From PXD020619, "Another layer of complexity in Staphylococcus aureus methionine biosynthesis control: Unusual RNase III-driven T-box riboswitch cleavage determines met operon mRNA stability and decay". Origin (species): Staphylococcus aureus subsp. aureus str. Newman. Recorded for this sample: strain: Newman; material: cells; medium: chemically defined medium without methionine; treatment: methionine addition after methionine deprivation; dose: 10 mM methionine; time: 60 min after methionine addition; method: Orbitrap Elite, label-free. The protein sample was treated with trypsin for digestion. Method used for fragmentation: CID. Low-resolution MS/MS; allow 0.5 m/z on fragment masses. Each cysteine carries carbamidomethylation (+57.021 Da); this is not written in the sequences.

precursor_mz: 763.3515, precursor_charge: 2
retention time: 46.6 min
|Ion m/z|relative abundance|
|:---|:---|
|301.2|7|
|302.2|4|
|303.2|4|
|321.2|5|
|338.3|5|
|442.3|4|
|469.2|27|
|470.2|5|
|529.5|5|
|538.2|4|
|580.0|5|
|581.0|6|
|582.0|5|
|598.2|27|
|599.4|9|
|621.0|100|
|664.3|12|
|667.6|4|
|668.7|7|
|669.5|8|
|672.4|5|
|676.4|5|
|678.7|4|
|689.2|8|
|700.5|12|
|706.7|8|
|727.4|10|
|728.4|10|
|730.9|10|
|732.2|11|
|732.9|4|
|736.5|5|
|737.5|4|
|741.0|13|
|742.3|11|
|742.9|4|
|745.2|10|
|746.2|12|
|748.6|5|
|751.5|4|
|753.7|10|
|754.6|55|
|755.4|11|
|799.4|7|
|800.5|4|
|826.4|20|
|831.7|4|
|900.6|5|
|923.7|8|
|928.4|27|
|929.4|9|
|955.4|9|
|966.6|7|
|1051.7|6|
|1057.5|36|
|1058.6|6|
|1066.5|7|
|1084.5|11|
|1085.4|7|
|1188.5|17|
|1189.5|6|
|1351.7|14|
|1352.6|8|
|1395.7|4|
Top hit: IGDREEVEEMYR (0.99)
Formula: C63H100N18O24S | Calculated monoisotopic mass: 1524.6879 Da | Precursor mass error: +0.4 ppm | Intensity explained: 63% | Bond coverage: 10 of 11 | Protein match: Uncharacterized protein (NWMN_1354, A0A0H3KCS1) | Organism: Staphylococcus aureus | Measured neutral mass: 1524.688 Da
Fragment annotation:
321.2	y2-NH3
442.3	b4
469.2	y3
470.2	y3 M+1
598.2	y4
599.4	y4 M+1
621.0	y9^2
672.4	a6
706.7	y11^2
727.4	y5
754.6	precursor-H2O^2
799.4	b7
800.5	b7 M+1
826.4	y6
928.4	b8
929.4	b8 M+1
955.4	y7
1057.5	b9
1058.6	b9 M+1
1066.5	y8-H2O
1084.5	y8
1085.4	y8 M+1
1188.5	b10
1189.5	b10 M+1
1351.7	b11
1352.6	b11 M+1